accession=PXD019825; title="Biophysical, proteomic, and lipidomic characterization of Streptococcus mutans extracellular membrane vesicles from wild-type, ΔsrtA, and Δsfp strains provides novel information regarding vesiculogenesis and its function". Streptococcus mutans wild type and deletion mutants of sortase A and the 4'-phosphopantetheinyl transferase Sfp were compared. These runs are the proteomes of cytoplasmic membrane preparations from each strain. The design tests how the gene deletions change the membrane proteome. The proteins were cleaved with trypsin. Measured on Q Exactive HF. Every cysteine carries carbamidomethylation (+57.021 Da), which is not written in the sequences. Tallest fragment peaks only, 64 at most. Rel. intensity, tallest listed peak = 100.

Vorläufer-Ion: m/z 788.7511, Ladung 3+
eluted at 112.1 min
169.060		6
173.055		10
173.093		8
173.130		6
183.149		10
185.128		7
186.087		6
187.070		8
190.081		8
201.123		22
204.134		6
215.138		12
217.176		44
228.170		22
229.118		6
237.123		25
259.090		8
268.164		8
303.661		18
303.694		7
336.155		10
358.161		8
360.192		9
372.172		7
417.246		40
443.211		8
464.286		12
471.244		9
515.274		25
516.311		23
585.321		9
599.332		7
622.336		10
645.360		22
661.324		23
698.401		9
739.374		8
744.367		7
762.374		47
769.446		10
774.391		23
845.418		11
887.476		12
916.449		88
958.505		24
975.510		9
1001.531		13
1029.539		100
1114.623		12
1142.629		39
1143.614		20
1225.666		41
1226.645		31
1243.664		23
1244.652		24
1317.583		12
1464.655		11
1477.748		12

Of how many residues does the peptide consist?
Peptide length = 21 residues.

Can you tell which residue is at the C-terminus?
Glycine, G.

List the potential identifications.
VRFEETPGLLTYALEEVKVNG
Estimated confidence: 0.99

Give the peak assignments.
1029.54 = b9 | 916.45 = b8 | 762.37 = b6 | 1225.67 = b11-H2O | 417.25 = y4 | 1142.63 = b10 | 1226.65 = b11-NH3 | 515.27 = b9++ | 958.51 = y9 | 661.32 = b5 | 774.39 = y7 | 1243.66 = b11 | 516.31 = y5 | 201.12 = int(EV-CO) | 645.36 = y6 | 228.17 = int(VK) | 1001.53 = a9 | 1477.75 = b13 | 887.48 = y8 | 215.14 = int(LT) | 1114.62 = a10 | 622.34 = b11++ | 173.06 = y2-NH3 | 336.16 = int(TYA) | 471.24 = y9-NH3++ | 190.08 = y2 | 358.16 = int(EEV) | 259.09 = int(EE) | 443.21 = int(ALEE) | 268.16 = int(PGL) | 739.37 = b13++ | 744.37 = b6-H2O | 372.17 = int(LEE) | 185.13 = int(AL) | 229.12 = int(EV)

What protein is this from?
Signal peptidase II (IGS65_000460, A0AAX1K2R2), residues 248 to 268.

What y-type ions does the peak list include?
y2, y4, y5, y6, y7, y8 and y9.

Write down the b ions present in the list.
b5, b6, b8, b9, b10, b11 and b13.

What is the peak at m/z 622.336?
m/z 622.336 corresponds to b11++, i.e. the first 11 residues (VRFEETPGLLT), charge 2+.